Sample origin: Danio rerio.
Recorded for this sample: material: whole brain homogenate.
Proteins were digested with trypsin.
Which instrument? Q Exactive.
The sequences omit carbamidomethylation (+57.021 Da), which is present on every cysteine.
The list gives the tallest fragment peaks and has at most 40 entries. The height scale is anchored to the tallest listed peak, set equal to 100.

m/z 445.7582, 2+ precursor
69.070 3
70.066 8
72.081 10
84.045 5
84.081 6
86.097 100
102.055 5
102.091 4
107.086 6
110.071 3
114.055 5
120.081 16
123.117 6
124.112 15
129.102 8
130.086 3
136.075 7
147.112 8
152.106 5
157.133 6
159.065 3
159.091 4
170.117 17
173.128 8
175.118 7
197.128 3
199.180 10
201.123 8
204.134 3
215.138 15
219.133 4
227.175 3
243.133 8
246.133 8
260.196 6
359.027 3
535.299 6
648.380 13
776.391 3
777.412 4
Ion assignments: y1 +R at 175.118; y4 +NFV at 535.299; y5 +I at 648.380; b2 +LE at 243.133; a2 at 215.138; imm(V) at 72.081; imm(E-H2O) at 84.045; imm(L/I) at 86.097; imm(E) at 102.055; imm(F) at 120.081
Peptide call: LEINFVR (confidence 0.50); alternatively LEIVFNR (confidence 0.30)